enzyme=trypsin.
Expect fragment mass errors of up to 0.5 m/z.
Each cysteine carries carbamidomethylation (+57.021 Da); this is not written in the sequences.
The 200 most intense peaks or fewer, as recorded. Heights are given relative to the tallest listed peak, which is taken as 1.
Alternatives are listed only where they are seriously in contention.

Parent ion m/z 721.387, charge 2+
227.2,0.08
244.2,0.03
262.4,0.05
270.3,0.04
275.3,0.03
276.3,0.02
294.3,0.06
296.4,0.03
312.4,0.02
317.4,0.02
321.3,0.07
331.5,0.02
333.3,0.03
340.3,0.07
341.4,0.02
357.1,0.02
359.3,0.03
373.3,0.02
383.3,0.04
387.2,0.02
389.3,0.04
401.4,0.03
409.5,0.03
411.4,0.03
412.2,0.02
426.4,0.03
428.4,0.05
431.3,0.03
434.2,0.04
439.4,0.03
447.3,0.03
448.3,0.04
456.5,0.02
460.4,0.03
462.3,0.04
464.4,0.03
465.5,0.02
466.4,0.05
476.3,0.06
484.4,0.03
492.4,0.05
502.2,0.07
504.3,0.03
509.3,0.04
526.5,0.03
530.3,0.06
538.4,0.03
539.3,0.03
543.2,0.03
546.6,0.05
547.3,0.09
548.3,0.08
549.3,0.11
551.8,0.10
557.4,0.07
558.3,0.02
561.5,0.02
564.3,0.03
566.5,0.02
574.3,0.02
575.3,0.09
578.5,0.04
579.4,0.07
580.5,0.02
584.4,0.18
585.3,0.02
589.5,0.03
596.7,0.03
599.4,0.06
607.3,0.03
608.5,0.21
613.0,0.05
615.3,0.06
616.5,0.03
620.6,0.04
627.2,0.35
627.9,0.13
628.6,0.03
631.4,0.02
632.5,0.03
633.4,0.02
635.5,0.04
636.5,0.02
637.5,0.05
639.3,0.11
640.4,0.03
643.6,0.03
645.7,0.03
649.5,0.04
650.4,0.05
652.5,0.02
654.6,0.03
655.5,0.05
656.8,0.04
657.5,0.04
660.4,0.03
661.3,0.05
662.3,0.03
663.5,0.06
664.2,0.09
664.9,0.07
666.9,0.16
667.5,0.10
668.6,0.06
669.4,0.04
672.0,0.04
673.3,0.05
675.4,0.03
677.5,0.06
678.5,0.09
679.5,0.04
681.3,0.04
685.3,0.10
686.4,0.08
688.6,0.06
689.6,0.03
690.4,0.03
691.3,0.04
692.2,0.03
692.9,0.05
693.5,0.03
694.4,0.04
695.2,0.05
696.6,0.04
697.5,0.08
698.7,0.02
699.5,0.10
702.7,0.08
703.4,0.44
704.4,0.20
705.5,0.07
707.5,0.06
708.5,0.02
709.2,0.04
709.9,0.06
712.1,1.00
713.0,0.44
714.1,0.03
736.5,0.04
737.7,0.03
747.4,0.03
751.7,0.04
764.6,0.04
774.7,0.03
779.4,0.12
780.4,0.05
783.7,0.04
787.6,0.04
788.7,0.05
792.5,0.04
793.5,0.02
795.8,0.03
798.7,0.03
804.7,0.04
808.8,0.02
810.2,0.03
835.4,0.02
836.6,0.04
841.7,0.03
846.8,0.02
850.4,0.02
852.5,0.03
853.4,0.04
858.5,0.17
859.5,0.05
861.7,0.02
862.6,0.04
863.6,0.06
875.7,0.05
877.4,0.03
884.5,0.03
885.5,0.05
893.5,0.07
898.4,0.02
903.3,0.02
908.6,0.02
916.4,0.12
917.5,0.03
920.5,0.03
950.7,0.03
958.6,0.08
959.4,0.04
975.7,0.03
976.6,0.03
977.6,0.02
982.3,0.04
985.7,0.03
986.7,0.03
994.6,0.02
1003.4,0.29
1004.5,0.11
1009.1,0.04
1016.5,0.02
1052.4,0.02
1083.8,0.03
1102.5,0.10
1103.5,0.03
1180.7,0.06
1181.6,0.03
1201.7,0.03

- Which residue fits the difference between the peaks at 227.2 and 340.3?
  The spacing of 113.1 matches leucine or isoleucine (L/I), whose residue mass is 113.1.

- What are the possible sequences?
  ILLVSHTETGESR (prob. 99%)

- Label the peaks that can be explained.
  {"227.2": "b2", "340.3": "b3", "439.4": "b4", "549.3": "y5", "551.8": "y10(2+)", "608.5": "y11(2+)", "663.5": "b6", "712.1": "p-H2O(2+)", "764.6": "b7", "779.4": "y7", "780.4": "y7 iso1", "893.5": "b8", "916.4": "y8", "917.5": "y8 iso1", "994.6": "b9", "1003.4": "y9", "1004.5": "y9 iso1", "1102.5": "y10", "1103.5": "y10 iso1", "1180.7": "b11", "1181.6": "b11 iso1"}